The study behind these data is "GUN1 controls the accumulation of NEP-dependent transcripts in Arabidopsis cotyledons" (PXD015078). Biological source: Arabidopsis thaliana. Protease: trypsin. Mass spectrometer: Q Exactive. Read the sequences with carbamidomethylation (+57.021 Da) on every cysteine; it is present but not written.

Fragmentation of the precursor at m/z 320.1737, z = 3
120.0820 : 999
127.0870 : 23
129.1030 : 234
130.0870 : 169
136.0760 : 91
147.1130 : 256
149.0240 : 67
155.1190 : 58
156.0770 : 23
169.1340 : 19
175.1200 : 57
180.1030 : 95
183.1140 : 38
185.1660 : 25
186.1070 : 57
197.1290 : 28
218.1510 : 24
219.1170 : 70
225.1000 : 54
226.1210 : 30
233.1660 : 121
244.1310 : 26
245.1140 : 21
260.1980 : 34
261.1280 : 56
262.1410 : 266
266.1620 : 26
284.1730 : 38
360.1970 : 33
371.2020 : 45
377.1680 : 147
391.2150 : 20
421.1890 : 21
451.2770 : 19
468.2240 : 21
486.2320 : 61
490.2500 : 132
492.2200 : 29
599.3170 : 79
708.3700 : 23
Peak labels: 147.1130 is y1; 284.1730 is y2; 371.2020 is y3; 186.1070 is y3²⁺; 486.2320 is y4; 599.3170 is y5; 261.1280 is b2; 360.1970 is b3; 129.1030 is y1-H2O; 130.0870 is y1-NH3; 266.1620 is y2-H2O; 468.2240 is y4-H2O; 197.1290 is b2-CH4SO
Candidate: IM(ox)VLDSHK (99%)
Chemical formula: C41H71N11O13S
Calculated monoisotopic mass: 957.4954 Da
Matched intensity: 30%
Cleavages seen: 6 of 7
Protein's organism: Arabidopsis thaliana
Observed mass: 957.499 Da
Residues whose order the peaks leave open: I1-M2